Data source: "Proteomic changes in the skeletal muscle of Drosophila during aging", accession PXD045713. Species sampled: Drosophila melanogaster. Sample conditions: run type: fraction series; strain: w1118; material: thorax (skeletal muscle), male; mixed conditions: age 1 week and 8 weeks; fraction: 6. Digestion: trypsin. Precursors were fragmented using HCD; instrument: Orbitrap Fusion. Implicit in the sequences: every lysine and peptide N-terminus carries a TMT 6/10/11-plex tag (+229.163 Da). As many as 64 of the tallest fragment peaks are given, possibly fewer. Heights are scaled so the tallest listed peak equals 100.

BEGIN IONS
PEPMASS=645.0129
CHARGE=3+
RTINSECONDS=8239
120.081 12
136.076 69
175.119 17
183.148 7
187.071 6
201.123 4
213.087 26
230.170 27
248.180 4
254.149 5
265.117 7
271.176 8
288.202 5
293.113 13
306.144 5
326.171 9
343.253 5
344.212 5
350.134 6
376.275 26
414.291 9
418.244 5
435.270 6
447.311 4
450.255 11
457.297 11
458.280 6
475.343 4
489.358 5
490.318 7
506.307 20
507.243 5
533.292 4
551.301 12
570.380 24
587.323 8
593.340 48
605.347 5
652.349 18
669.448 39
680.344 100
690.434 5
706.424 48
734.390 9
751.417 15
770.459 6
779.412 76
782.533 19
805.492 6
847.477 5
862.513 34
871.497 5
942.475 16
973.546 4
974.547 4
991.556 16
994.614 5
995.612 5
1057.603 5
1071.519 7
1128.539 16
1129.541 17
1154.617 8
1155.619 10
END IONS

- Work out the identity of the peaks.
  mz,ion
175.119,y(1) +R
288.202,y(2) +I
435.270,y(3) +F
506.307,y(4) +A
593.340,y(5) +S
706.424,y(6) +L
805.492,y(7) +V
862.513,y(8) +G
991.556,y(9) +E
1154.617,y(10) +Y
450.255,b(2) +GY
551.301,b(3) +T
680.344,b(4) +E
779.412,b(5) +V
942.475,b(6) +Y
1071.519,b(7) +E
1128.539,b(8) +G
271.176,y(2)-NH3
418.244,y(3)-NH3
973.546,y(9)-H2O
533.292,b(3)-H2O
652.349,a(4)
751.417,a(5)
187.071,int(EG)
201.123,int(LS)
265.117,int(YT)
293.113,int(YE)
306.144,int(SAF)
350.134,int(YEG)
120.081,F immonium
136.076,Y immonium
230.170,cleaved tag
974.547,y(9)-H2O 13C
1129.541,b(8) 13C
1155.619,y(10) 13C

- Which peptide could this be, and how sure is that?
  GYTEVYEGVLSAFIR [high, 99%]

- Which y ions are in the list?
  y1, y2, y3, y4, y5, y6, y7, y8, y9 and y10.